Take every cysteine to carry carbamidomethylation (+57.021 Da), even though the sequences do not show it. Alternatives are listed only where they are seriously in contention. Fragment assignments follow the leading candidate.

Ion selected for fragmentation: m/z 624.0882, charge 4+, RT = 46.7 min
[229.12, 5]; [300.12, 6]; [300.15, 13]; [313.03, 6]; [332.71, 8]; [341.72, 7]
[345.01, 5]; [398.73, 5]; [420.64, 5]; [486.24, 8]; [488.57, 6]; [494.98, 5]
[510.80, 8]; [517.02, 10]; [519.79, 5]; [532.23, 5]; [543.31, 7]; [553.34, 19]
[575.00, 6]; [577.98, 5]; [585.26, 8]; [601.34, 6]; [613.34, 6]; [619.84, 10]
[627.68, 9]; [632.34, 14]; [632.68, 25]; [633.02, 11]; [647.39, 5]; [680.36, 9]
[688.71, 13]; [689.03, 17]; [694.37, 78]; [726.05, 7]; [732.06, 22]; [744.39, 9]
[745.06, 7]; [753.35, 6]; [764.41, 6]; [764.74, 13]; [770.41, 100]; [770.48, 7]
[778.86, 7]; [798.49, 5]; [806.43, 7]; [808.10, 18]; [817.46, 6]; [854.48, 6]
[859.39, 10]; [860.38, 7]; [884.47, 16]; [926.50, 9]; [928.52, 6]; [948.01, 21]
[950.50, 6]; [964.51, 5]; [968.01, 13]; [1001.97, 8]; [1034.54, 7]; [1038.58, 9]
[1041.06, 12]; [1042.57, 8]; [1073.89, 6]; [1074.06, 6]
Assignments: {"internal LD": 229.12, "b3": 300.15, "y6-NH3^2+": 332.71, "y7^2+": 398.73, "y9-H2O^2+": 510.80, "y9^2+": 519.79, "y5": 553.34, "y16^3+": 575.00, "y17^3+": 613.34, "precursor-NH3^4+": 619.84, "y18^3+": 632.34, "y18^3+ 13C": 632.68, "y12^2+": 647.39, "y19^3+": 694.37, "y20^3+": 732.06, "b7-H2O": 753.35, "y21^3+": 770.41, "y22^3+": 808.10, "y15-H2O^2+": 817.46, "y18^2+": 948.01, "y9": 1038.58, "y19^2+": 1041.06}
Sequences that fit:
- ALDLWGDATKEAIALEDKGLVHK, 0.99
Modified residues: none
Elemental formula: C112H181N29O35
Precursor error: -1.5 ppm
Backbone bonds with an ion: 11 of 22
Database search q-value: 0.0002
Protein: Capsid maturation protease (12, Q9B0A9)
Residues: 234-256
Order not fixed by the main ion series: A8-E11, A12-A14, L15-E16, D17-K18, G19-K23

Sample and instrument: The sample under study is from Mycobacterium phage Bxb1. Conditions of this sample: material: purified phage particles; extract: SDS lysate, S-trap tryptic digest. The peptides come from proteins digested with trypsin. What were the spectra measured on? timsTOF Pro 2.